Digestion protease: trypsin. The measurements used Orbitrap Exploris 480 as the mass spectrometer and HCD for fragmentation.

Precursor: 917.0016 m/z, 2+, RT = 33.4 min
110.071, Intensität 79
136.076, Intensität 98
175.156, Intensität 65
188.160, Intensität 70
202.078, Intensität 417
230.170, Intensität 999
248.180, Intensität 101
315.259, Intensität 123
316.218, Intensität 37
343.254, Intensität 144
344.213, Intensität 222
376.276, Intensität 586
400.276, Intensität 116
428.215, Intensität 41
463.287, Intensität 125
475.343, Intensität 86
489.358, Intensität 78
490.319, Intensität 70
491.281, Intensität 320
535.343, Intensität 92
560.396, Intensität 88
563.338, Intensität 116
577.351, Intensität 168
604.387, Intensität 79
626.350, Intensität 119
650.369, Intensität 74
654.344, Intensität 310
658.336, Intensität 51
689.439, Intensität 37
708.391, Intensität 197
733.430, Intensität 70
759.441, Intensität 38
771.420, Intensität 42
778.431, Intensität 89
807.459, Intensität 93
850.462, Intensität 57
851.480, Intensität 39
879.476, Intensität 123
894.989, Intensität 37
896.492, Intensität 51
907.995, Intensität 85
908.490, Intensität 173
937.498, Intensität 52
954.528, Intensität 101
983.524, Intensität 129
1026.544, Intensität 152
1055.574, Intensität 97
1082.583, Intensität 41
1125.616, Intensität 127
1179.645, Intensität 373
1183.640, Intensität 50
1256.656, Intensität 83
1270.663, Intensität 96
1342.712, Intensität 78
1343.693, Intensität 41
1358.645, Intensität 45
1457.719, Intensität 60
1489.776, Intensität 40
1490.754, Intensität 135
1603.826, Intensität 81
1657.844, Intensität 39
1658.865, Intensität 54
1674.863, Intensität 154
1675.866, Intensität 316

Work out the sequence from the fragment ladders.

Taking the precursor at m/z 917.0016 with its charge of 2+, we get a neutral mass of 1831.989 Da.

y series (read from the C-terminus; start 19.018, water plus a proton):
y1 376.276: +357.258 = K(+229.16)
y2 490.319: +114.043 = N
y3 577.351: +87.032 = S
y4 708.391: +131.040 = M
y5 807.459: +99.068 = V
y6 954.528: +147.069 = F
y7 1055.574: +101.046 = T
y8 1183.640: +128.066 = Q
y9 1270.663: +87.023 = S
y11 1490.754: +220.091 = a gap that may be G + Y (this step gives no order)
Delta (MH+ - last y): 342.24 = L/I with the terminal +229.16

Beginning at a proton (1.007), read the b ions from the N-terminus:
b1 343.254: +342.247 = L/I with the terminal +229.16
b2 400.276: +57.022 = G
b3 563.338: +163.062 = Y
b4 650.369: +87.031 = S
b5 778.431: +128.062 = Q
b6 879.476: +101.045 = T
b7 1026.544: +147.068 = F
b8 1125.616: +99.072 = V
b9 1256.656: +131.040 = M
b10 1343.693: +87.037 = S
b11 1457.719: +114.026 = N
What is left from the last b ion to MH+ less water: 357.27 = K(+229.16)

With a calculated mass of 1831.991 Da, (+229.16)-LGYSQTFVMSNK(+229.16) is the matched peptide. Caveat: nothing in these steps tells L from I.

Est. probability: 0.99
Labelled peaks: cleaved tag (230.170), y1 (376.276), y4 (708.391), parent-NH3 2+ (908.490), y3 (577.351), b7 (1026.544), b1 (343.254), y11 (1490.754), b8 (1125.616), b6 (879.476), a1 (315.259), b2 (400.276), b3 (563.338), y6 (954.528), immonium Y (136.076), y7 (1055.574), y9 (1270.663), y5 (807.459), a3 (535.343), b5 (778.431), parent-H2O 2+ (907.995), b9 (1256.656), b4 (650.369), y2 (490.319), b11 (1457.719), y6-NH3 (937.498), y8 (1183.640), b10 (1343.693), a6 (851.480)